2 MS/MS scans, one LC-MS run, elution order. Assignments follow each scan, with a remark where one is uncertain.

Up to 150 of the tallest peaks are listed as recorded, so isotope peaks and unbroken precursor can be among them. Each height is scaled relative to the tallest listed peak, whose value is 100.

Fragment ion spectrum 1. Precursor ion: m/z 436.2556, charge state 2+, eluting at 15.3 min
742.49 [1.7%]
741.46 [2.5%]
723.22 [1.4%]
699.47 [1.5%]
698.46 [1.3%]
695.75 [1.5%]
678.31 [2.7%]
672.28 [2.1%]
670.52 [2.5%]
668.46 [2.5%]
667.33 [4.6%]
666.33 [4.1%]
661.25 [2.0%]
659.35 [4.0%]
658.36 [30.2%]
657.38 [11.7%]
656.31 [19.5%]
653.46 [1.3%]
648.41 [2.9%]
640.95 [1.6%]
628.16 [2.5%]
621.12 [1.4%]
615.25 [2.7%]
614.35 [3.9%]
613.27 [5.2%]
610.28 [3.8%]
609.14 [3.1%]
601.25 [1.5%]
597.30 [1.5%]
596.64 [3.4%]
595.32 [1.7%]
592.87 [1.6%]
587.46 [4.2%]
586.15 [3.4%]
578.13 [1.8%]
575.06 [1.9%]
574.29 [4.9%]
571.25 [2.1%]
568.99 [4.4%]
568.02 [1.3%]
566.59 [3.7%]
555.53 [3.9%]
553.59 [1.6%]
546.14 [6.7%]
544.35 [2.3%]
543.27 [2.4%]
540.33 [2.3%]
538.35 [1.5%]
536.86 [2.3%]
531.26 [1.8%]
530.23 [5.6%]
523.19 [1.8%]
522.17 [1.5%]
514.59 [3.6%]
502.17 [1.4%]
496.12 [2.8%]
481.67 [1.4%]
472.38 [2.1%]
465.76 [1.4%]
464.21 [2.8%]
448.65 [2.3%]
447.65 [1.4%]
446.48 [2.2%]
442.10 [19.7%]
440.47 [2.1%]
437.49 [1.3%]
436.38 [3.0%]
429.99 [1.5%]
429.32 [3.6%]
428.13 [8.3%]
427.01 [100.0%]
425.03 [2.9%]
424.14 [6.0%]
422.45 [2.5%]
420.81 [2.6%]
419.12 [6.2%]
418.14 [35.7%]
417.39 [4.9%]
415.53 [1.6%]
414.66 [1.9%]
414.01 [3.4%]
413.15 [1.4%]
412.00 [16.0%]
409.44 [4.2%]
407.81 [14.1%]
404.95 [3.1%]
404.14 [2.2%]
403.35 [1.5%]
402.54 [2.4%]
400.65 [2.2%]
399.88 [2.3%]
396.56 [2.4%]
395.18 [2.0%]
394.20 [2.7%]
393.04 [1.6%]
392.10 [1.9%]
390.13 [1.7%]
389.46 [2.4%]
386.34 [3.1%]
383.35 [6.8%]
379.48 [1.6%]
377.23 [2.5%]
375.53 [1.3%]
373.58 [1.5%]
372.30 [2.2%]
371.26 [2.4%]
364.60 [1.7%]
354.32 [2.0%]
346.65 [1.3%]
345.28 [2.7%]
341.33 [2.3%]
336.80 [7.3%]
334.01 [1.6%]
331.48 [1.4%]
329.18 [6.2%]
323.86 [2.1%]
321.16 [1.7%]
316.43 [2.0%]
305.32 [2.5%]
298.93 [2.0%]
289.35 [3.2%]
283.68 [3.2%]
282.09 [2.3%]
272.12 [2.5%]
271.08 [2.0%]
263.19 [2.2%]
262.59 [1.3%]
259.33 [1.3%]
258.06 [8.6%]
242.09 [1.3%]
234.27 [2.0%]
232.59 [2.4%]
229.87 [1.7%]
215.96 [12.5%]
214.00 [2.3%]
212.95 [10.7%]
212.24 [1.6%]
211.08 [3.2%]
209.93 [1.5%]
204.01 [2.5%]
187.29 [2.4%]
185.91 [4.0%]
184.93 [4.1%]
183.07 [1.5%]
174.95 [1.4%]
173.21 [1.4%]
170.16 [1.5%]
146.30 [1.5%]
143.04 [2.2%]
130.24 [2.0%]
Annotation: no ion series assigned
Top hit: no peptide assigned

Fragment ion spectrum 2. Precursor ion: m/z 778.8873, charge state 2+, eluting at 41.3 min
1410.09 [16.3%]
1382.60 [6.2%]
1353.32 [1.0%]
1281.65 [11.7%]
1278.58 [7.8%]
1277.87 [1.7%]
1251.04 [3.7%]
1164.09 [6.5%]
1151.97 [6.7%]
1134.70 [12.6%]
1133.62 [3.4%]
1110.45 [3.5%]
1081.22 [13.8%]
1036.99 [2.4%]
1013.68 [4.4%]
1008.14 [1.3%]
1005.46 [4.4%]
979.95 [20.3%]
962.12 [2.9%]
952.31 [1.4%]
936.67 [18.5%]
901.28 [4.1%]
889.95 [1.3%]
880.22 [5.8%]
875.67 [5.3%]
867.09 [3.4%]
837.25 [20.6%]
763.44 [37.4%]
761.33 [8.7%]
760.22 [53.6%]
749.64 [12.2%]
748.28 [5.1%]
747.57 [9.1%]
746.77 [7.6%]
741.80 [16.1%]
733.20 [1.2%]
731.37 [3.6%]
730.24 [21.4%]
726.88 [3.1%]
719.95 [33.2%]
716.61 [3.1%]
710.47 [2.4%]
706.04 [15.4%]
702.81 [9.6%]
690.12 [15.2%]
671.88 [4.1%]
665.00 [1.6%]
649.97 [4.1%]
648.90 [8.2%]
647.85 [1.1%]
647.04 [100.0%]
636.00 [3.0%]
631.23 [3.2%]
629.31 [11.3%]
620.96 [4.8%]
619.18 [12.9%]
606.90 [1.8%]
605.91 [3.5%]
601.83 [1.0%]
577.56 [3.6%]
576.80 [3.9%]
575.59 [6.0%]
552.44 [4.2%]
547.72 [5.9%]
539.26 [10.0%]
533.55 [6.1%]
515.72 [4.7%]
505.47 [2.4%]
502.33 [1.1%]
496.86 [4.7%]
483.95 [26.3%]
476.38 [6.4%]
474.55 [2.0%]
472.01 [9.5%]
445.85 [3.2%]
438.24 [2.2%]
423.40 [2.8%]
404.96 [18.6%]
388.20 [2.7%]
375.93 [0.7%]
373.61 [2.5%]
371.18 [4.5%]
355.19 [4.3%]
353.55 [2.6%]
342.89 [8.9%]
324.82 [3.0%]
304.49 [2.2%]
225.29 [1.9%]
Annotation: 404.96 y3, 690.12 y6, 837.25 y7, 1278.58 y11, 620.96 b5, 719.95 b6, 867.09 b7, 1081.22 b9, 375.93 b3-NH3, 962.12 b8-H2O
Top hit: DYNDLVFLTAEEK - 70%; else anything else - 30%

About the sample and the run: Proteolysis was carried out with trypsin. Spectra were recorded on LTQ Orbitrap using CID fragmentation. Fragment masses are of low resolution, good to about 0.5 m/z.